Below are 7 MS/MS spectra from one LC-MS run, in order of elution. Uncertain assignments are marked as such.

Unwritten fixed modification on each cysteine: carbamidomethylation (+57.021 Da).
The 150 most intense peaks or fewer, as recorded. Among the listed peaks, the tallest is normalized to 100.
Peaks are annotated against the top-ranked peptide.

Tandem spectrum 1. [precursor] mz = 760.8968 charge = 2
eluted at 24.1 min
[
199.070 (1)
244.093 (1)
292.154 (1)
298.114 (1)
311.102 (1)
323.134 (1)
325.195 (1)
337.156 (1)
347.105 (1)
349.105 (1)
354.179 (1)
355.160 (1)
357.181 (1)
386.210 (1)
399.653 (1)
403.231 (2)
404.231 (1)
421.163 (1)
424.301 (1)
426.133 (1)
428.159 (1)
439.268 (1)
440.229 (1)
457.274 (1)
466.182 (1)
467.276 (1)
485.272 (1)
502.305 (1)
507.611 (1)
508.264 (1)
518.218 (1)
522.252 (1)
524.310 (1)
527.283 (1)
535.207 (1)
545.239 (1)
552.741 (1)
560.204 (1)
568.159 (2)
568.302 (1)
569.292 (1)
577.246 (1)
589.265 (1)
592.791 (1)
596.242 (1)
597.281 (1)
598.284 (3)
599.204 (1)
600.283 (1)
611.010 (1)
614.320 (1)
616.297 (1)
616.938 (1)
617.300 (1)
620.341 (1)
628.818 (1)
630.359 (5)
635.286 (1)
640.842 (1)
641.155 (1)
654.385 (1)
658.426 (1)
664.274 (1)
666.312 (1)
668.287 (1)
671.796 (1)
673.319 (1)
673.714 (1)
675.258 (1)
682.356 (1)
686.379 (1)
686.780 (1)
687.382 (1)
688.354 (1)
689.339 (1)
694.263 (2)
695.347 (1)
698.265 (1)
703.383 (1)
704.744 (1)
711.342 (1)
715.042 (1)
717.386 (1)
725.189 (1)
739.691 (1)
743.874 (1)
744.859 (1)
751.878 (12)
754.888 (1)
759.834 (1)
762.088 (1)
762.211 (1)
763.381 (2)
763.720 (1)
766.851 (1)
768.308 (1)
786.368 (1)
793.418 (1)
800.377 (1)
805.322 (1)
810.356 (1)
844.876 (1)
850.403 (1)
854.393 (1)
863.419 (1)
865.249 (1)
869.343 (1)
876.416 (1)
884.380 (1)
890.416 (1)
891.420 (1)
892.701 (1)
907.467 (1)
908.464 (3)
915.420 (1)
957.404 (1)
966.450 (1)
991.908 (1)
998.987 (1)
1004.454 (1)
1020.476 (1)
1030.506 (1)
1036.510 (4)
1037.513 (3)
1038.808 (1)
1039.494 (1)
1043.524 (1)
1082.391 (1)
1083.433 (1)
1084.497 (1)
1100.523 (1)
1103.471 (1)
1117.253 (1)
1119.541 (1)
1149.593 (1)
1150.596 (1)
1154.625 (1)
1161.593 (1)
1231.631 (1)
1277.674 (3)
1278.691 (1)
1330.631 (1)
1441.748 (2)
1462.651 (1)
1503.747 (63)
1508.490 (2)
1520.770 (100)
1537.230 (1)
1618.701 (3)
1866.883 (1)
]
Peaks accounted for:
ion	m/z
y(3) +LDR	403.231
y(4) +V	502.305
y(5) +Q	630.359
y(6) +Y	793.418
y(7) +N	907.467
y(8) +E	1036.510
y(9) +I	1149.593
b(2) +QD	244.093
b(4) +KI	485.272
b(5) +E	614.320
b(10)	1231.631
y(11)-NH3^2	688.354
b(3)-H2O	354.179
b(3)-NH3	355.160
prec	1520.770
y(3) M+1	404.231
y(8) M+1	1037.513
y(9) M+1	1150.596
Peptide call: QDKIENYQVLDR (probable)

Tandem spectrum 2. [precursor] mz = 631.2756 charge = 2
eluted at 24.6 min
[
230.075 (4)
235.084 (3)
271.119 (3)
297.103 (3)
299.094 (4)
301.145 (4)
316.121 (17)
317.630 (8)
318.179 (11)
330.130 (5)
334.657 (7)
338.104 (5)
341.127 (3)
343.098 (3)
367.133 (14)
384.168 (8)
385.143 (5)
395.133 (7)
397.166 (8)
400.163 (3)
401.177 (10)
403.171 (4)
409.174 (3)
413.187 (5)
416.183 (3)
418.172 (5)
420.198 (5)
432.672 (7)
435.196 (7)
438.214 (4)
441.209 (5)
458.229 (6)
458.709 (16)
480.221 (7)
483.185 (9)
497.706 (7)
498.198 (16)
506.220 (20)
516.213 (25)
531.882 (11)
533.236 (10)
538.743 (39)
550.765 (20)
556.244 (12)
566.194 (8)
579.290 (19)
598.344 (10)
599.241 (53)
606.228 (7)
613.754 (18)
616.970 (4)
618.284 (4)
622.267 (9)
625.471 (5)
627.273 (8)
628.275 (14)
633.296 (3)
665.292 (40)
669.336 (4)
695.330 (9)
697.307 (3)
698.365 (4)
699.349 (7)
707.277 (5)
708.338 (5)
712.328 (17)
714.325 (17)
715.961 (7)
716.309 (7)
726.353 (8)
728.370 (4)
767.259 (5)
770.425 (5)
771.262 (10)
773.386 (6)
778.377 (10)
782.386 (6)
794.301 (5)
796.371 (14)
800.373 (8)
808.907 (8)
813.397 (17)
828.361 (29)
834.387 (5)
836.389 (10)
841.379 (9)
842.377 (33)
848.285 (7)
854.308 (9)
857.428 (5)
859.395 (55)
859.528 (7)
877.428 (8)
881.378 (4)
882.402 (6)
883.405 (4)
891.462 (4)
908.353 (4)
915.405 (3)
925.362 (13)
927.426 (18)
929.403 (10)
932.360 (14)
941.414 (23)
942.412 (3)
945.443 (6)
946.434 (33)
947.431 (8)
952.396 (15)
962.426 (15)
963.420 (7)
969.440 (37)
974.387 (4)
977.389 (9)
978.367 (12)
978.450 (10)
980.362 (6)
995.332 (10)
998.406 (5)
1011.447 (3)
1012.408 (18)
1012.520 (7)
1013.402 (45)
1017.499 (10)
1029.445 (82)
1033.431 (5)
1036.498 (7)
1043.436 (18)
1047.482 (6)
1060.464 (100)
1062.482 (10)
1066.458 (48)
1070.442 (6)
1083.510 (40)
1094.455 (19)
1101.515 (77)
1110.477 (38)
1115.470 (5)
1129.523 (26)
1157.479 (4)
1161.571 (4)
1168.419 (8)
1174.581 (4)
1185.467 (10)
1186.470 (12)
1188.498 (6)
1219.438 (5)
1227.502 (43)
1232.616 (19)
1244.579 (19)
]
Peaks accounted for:
ion	m/z
y(5)	599.241
y(6) +L	712.328
y(7) +F	859.395
y(8) +S	946.434
y(9) +N	1060.464
b(3) +SNN	316.121
b(7)	800.373
b(8) +D	915.405
b(9) +N	1029.445
y(3)-NH3	330.130
y(7)-H2O	841.379
y(7)-NH3	842.377
y(8)-NH3	929.403
y(9)-NH3	1043.436
y(10)-NH3	1157.479
b(3)-NH3	299.094
b(4)-H2O	385.143
b(9)-H2O	1011.447
b(9)-NH3	1012.408
b(9)-H2O^2	506.220
b(10)-H2O	1110.477
b(10)-NH3^2	556.244
prec-H2O^2	622.267
internal LHDN	480.221
y(8) M+1	947.431
Peptide call: SNNSFLHDNVD (confident)

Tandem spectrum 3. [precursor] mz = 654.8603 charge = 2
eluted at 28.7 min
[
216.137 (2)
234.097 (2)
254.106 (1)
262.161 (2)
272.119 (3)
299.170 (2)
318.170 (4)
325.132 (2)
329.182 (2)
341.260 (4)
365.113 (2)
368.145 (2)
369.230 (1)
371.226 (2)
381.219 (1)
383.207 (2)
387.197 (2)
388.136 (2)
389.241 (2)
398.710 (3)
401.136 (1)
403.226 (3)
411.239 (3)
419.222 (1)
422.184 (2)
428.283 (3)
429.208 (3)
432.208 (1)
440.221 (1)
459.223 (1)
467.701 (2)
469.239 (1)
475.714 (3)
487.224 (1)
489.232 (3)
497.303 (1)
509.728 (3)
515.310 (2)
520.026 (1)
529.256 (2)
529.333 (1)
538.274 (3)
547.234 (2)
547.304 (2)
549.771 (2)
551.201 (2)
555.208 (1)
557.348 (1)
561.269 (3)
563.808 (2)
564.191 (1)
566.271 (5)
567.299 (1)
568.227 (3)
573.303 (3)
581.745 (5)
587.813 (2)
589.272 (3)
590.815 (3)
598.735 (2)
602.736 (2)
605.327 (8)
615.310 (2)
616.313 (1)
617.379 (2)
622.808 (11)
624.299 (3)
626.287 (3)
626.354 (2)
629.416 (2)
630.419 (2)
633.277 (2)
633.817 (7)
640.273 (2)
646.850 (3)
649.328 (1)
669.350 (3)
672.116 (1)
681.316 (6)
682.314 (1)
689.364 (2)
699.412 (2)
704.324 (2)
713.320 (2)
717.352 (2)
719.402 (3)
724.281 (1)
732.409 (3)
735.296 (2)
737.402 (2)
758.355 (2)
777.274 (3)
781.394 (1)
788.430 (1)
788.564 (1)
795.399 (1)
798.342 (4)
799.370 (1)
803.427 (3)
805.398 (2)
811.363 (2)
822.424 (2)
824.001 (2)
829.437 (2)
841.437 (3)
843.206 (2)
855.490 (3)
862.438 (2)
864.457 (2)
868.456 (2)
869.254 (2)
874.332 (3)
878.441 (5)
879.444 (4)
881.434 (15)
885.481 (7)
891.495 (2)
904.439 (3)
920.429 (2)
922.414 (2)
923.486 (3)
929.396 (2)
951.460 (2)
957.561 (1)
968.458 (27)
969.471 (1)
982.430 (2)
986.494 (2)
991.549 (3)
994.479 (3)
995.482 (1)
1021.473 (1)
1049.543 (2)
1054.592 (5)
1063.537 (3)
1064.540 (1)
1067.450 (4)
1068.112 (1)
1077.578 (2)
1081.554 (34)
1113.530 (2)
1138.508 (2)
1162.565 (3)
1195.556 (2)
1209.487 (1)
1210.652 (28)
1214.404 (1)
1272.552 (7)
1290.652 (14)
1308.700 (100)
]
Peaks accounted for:
ion	m/z
y(3) +GNK	318.170
y(4) +T	419.222
y(6) +DF	681.316
y(8) +SI	881.434
y(9) +S	968.458
y(10) +I	1081.554
y(11)^2 +K	605.327
b(3) +VKI	341.260
b(4) +S	428.283
b(5) +S	515.310
b(9)	991.549
y(8)-H2O^2	432.208
y(10)-H2O	1063.537
b(5)-H2O	497.303
b(11)-NH3^2	573.303
y(6) M+1	682.314
y(10)-H2O M+1	1064.540
Peptide call: VKISSIDFTGNK (confident)

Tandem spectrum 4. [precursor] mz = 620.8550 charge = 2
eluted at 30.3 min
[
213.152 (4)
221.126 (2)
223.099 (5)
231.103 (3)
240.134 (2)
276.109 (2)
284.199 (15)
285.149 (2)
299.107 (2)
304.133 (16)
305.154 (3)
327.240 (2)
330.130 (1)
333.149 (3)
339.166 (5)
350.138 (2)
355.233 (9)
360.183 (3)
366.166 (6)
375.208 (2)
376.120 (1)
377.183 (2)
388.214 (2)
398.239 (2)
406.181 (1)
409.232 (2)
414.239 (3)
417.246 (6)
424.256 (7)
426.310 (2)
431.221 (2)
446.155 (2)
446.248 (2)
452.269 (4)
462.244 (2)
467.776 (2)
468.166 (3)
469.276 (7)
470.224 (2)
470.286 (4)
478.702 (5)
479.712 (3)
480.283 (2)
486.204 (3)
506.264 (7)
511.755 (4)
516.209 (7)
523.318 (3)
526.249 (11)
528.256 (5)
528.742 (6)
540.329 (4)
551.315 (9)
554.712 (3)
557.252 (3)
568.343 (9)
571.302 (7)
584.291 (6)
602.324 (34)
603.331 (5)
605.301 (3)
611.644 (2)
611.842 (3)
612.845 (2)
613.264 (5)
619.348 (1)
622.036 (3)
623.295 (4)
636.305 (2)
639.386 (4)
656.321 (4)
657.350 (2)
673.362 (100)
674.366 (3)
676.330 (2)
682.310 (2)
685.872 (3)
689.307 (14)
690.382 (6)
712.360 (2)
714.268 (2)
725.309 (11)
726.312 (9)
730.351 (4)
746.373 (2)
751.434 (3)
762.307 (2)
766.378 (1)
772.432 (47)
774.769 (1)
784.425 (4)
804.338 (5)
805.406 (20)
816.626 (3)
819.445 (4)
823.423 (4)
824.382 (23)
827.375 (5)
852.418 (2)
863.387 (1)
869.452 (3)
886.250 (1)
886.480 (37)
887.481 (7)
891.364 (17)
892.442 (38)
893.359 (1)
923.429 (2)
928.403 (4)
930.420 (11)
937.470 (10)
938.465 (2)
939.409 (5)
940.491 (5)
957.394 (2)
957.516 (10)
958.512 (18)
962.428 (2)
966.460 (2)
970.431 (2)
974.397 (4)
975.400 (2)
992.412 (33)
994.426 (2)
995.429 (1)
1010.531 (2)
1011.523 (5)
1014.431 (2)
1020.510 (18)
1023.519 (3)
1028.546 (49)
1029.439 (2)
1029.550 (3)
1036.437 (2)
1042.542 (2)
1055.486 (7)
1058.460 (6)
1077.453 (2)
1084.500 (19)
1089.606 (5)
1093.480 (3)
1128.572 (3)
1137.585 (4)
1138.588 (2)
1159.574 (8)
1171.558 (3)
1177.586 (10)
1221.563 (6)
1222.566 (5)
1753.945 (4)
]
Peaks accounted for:
ion	m/z
y(6)	772.432
y(7) +N	886.480
y(8) +A	957.516
b(3) +VAL	284.199
b(4) +A	355.233
b(5) +N	469.276
y(7)-NH3	869.452
y(8)-NH3	940.491
a(4)	327.240
prec-H2O^2	611.842
y(7) M+1	887.481
Peptide call: VALANRNQQVK (likely) or VLAANRNQQVK (unlikely)

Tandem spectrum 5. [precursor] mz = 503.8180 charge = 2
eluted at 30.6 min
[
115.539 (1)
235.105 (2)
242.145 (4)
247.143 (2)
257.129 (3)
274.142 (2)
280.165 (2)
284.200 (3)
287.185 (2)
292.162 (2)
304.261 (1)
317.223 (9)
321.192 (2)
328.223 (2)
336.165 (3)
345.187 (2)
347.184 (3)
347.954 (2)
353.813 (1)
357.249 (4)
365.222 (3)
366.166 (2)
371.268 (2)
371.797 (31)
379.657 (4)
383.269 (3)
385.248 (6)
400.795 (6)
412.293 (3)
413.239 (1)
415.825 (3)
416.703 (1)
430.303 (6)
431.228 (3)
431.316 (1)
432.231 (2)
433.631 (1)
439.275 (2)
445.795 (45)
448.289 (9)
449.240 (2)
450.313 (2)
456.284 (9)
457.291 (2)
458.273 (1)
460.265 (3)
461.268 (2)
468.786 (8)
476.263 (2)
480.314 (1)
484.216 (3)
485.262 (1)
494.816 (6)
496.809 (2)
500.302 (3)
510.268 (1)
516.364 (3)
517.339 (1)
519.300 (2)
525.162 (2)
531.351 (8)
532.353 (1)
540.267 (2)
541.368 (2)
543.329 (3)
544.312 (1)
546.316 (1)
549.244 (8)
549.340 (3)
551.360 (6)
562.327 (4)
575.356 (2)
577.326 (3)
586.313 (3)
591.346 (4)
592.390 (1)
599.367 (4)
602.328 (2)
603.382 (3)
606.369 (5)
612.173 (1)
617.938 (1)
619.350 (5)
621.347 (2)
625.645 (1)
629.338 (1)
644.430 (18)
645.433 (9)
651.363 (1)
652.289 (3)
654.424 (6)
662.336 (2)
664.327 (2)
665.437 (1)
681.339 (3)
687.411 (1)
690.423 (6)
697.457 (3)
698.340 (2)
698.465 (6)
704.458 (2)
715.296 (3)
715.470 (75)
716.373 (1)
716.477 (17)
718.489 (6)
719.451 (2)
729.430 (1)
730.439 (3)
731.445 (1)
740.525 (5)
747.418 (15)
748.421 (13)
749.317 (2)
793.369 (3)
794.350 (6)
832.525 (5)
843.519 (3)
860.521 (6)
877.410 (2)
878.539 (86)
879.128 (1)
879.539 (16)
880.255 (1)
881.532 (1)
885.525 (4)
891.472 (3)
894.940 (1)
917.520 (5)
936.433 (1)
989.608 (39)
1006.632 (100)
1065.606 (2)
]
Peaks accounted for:
ion	m/z
y(3) +GIK	317.223
y(4) +L	430.303
y(5) +T	531.351
y(6) +L	644.430
y(7) +A	715.470
y(8) +Y	878.539
b(2) +KY	292.162
b(5) +ALT	577.326
b(6) +L	690.423
b(8) +GI	860.521
y(4)-H2O	412.293
y(7)-H2O	697.457
b(3)-H2O	345.187
b(4)-H2O	458.273
b(5)-H2O^2	280.165
b(7)-H2O	729.430
b(7)-H2O^2	365.222
a(5)	549.340
a(8)	832.525
prec-H2O^2	494.816
prec	1006.632
internal LTL	328.223
internal YALT	449.240
y(5) M+1	532.353
y(6) M+1	645.433
y(7) M+1	716.477
y(8) M+1	879.539
Peptide call: KYALTLGIK (confident)

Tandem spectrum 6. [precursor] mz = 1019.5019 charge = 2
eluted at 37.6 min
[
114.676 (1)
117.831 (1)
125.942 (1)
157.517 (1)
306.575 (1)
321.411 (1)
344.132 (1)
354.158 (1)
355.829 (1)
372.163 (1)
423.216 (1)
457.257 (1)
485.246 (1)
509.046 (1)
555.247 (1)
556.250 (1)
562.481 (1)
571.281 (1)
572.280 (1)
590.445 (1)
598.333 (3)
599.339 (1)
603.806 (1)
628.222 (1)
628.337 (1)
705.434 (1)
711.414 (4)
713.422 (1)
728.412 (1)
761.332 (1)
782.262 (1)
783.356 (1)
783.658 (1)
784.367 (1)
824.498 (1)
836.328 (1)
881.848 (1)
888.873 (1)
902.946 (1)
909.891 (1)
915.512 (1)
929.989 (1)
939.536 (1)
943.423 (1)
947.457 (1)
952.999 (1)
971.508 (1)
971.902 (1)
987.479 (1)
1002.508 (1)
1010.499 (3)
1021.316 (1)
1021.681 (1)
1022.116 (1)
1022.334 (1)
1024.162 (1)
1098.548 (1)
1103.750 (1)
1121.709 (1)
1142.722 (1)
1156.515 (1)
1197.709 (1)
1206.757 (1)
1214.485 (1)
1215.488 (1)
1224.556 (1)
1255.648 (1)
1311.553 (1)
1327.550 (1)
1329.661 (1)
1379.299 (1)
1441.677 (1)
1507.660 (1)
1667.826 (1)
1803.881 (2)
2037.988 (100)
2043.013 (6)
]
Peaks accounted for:
ion	m/z
y(5)	571.281
y(7) +PD	783.356
y(11)	1214.485
y(12) +I	1327.550
y(16)	1803.881
b(3) +SFH	372.163
b(4) +L	485.246
b(5) +L	598.333
b(6) +I	711.414
b(7) +I	824.498
b(8) +D	939.536
b(11) +DNS	1255.648
b(3)-H2O	354.158
prec-H2O^2	1010.499
b(5) M+1	599.339
y(11) M+1	1215.488
Peptide call: SFHLLIIDDNSPDHTADK (probable)

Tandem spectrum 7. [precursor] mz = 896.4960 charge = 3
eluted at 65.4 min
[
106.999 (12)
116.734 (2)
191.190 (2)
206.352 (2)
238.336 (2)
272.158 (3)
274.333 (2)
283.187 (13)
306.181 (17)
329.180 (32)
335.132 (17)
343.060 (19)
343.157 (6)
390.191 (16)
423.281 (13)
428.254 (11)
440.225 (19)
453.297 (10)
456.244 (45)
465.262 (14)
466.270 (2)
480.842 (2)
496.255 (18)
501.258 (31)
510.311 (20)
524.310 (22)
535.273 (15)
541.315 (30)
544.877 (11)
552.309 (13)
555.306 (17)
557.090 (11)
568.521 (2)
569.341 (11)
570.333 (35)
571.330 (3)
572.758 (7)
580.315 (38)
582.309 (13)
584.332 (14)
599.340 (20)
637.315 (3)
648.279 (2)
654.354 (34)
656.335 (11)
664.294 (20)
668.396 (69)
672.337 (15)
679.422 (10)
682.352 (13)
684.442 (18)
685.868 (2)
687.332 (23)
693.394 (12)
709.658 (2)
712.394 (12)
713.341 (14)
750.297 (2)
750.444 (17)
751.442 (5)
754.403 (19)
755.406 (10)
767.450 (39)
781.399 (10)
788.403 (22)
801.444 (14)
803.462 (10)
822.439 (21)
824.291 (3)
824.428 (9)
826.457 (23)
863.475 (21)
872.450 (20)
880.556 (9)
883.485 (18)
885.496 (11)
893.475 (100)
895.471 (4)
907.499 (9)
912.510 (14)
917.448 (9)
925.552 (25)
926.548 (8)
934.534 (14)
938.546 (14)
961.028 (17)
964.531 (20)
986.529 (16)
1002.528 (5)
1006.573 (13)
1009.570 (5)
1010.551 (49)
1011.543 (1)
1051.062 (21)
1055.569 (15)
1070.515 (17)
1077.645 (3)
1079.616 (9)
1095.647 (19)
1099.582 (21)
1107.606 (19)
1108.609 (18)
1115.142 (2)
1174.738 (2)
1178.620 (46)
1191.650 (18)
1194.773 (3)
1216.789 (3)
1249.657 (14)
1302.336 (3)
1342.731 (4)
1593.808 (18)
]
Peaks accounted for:
ion	m/z
y(5)	580.315
y(6) +L	693.394
y(7) +E	822.439
y(8) +A	893.475
y(9) +L	1006.573
y(10) +T	1107.606
y(11) +A	1178.620
y(12) +A	1249.657
y(22)^2	1010.551
b(3) +NLD	343.157
b(4) +I	456.244
b(5) +I	569.341
b(6) +V	668.396
b(9) +VGT	925.552
b(11) +GL	1095.647
y(17)-NH3^2	788.403
y(23)-H2O^2	1051.062
b(5)-NH3	552.309
b(7)-NH3	750.444
b(10)-H2O	964.531
b(11)-H2O	1077.645
a(4)	428.254
internal GTGL	329.180
b(7)-NH3 M+1	751.442
b(9) M+1	926.548
y(10) M+1	1108.609
Peptide call: NLDIIVVGTGLAGGSAAATLAELGYNVK (probable)

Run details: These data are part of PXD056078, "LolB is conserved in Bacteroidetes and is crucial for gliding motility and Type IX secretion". Species of origin: Flavobacterium johnsoniae. Proteolytic enzyme: trypsin. Run on timsTOF Pro.